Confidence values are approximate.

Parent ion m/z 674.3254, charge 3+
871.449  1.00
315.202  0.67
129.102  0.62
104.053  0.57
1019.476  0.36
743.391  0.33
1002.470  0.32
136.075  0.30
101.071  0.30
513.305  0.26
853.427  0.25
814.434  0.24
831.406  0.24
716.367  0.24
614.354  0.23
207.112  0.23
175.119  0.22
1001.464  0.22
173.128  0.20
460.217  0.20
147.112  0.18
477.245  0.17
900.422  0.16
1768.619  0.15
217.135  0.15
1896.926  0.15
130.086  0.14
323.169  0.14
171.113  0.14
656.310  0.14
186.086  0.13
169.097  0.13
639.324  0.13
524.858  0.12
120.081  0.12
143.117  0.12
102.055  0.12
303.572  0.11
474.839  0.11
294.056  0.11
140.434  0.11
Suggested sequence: KAYNPAADSTMGAETPTPAK (confidence 99%)
Formula: C86H137N23O31S
Share of listed intensity explained: 72%
From protein: Nop domain-containing protein (AXG93_3105s1200, A0A176WKQ4)
Species: Marchantia polymorpha
Neutral mass: 2019.954 Da
Termini: one end was not made by the enzyme
Assignments:
* 102.055 = immonium E
* 104.053 = immonium M
* 129.102 = y1-H2O
* 130.086 = y1-NH3
* 136.075 = immonium Y
* 147.112 = y1
* 169.097 = internal-PA
* 315.202 = y3
* 323.169 = b6^2
* 460.217 = b4-NH3
* 477.245 = b4
* 513.305 = y5
* 614.354 = y6
* 716.367 = b7
* 743.391 = y7
* 814.434 = y8
* 831.406 = b8
* 853.427 = y9-H2O
* 871.449 = y9
* 900.422 = b9-H2O
* 1001.464 = b10-H2O
* 1002.470 = b10-NH3
* 1019.476 = b10

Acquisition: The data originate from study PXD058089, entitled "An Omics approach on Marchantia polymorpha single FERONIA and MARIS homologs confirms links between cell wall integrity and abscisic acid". Biological source: Marchantia polymorpha. Sample details: run type: fraction series; material: thallus with rhizoids; pooled conditions: Tak-1, Tak-2, Mpfer-1, Mpmri-1; extract: strong cation exchange fractionation; fraction: SCX fraction 6. Proteolysis was carried out with trypsin. Acquisition details: instrument Q Exactive Plus, fragmentation HCD.